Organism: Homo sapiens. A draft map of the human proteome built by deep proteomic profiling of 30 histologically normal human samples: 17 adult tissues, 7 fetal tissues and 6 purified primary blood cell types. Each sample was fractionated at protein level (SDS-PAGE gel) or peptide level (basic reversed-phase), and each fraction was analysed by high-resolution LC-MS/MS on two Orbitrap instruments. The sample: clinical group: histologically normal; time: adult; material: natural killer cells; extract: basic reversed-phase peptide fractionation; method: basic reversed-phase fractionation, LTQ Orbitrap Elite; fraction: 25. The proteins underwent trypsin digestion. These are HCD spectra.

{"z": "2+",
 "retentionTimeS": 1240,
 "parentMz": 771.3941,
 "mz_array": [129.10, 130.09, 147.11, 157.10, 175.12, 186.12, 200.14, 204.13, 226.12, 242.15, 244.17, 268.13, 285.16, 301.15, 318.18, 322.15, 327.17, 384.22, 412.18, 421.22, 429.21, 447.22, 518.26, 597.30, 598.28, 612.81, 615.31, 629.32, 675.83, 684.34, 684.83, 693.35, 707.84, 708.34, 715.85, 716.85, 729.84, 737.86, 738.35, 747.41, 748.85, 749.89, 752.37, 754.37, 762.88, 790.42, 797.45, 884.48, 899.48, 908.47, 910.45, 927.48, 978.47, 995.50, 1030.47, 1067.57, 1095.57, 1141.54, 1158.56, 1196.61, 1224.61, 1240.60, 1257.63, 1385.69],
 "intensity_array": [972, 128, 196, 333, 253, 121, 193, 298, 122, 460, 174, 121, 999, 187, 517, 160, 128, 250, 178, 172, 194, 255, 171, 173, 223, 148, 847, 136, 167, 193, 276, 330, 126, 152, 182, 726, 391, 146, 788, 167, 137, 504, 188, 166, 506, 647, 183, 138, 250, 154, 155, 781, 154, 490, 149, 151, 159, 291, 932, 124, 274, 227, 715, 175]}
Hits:
* [Carbamyl]-IQVYSRHPAENGK, secure
Formula: C66H104N22O21
Monoisotopic mass: 1540.7746 Da
Matched intensity: 70%
Bonds covered: 12 of 12
Protein: Beta-2-microglobulin (B2M, P61769)
Species: Homo sapiens
Peak annotations: b2 at 285.16 | a1 at 129.10 | y10 at 1158.56 | y6 at 615.31 | b7 at 927.48 | y11 at 1257.63 | b6 at 790.42 | y3 at 318.18 | precursor-NH3 2+ at 762.88 | y9 at 995.50 | b1 at 157.10 | y12 2+ at 693.35 | y2 at 204.13 | y10-NH3 at 1141.54 | y12-NH3 2+ at 684.83 | b10 at 1224.61 | y4 at 447.22 | a7 at 899.48 | b3 at 384.22 | y11-NH3 at 1240.60 | y6-NH3 at 598.28 | y1 at 147.11 | y4-H2O at 429.21 | y12-H2O 2+ at 684.34 | y7 at 752.37 | y3-NH3 at 301.15 | int(PAEN) at 412.18 | y12 at 1385.69 | y6-H2O at 597.30 | y5 at 518.26 | b9 at 1095.57 | b7-NH3 at 910.45 | y8 at 908.47 | y9-NH3 at 978.47 | a9 at 1067.57 | b10 2+ at 612.81 | y11 2+ at 629.32 | y1-NH3 at 130.09 | a10 at 1196.61 | y2-H2O at 186.12 | b2-NH3 at 268.13